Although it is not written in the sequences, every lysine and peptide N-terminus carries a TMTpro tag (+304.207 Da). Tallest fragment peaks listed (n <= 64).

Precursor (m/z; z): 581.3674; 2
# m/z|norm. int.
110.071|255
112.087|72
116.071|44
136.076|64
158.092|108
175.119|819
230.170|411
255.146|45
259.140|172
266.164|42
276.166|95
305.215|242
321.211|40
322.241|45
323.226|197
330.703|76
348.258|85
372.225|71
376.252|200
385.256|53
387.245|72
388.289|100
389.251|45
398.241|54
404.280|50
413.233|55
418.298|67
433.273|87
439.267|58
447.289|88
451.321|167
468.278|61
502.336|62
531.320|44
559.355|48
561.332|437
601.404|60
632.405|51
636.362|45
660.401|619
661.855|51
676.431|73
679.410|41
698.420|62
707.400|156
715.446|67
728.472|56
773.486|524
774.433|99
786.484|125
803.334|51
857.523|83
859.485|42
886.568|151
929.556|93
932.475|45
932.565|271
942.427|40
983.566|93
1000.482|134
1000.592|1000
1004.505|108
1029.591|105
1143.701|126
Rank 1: AANVLITR
ID confidence: near certain, 99%
Mods: only the fixed ones
Molecular formula: C45[13C]7H93N13[15N]2O14
Calculated mass: 1160.7202 Da
Matched intensity: 47%
Bonds covered: 7 of 7
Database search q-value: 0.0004
From protein: Cyclin-dependent kinase 9 (Cdk9, Q99J95)
Organism: Mus musculus
Precursor neutral mass: 1160.720 Da
Assigned peaks:
- 175.119: y1
- 276.166: y2
- 389.251: y3
- 502.336: y4
- 601.404: y5
- 715.446: y6
- 786.484: y7
- 376.252: b1
- 447.289: b2
- 561.332: b3
- 660.401: b4
- 773.486: b5
- 886.568: b6
- 158.092: y1-NH3
- 259.140: y2-NH3
- 372.225: y3-NH3
- 698.420: y6-NH3
- 348.258: a1
- 632.405: a4
- 398.241: int ANVL
- 112.087: R-NH3 immonium
- 305.215: whole tag

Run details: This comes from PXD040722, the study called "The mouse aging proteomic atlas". The origin of the sample is Mus musculus. Proteolytic enzyme: trypsin. Mass spectrometer used: Orbitrap Fusion Lumos.